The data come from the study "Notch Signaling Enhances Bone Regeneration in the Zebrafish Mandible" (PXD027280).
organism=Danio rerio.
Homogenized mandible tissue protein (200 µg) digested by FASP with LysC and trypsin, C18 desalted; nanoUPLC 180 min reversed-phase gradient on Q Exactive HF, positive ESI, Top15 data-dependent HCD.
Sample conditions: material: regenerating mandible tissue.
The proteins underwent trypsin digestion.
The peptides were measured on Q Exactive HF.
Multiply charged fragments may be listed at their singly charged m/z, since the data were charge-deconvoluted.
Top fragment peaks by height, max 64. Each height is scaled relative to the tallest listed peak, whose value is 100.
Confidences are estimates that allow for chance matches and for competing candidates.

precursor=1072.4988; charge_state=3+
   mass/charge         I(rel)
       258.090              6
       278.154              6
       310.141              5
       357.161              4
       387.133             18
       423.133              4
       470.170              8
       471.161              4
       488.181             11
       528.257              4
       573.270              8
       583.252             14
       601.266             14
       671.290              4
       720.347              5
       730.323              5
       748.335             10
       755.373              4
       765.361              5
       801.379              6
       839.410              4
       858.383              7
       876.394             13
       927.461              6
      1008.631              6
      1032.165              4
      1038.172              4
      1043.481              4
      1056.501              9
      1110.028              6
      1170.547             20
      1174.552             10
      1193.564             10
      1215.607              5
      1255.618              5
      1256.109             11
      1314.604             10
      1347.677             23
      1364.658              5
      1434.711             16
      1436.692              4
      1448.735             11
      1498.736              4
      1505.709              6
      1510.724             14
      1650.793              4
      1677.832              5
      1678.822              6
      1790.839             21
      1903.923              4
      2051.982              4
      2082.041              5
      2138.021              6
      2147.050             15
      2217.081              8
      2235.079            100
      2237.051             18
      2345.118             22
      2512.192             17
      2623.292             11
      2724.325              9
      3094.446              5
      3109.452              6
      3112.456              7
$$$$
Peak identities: y2 +MK at 278.154, y6 at 755.373, y8 +TA at 927.461, y9 +E at 1056.501, y10 +H at 1193.564, y13 +AGI at 1434.711, y15 +ES at 1650.793, y21 2+ at 1170.547, y24 2+ +LFQ at 1364.658, b2 +C(cam)P at 258.090, b3 +E at 387.133, b4 +T at 488.181, b5 +L at 601.266, b6 +F at 748.335, b7 +Q at 876.394, y19-H2O at 2138.021, b4-H2O at 470.170, b5-H2O at 583.252, b6-H2O at 730.323, b7-H2O at 858.383, a5 at 573.270
Proposed peptides:
- C(cam)PETLFQPSFIGM(cam)ESAGIHETAYNSIMK (prob. 30%)
- C(cam)PETLFQPSFIGME(cam)SAGIHETAYNSIMK (prob. 5%)
- none of these (prob. 65%)
The doubt is over which residue is modified.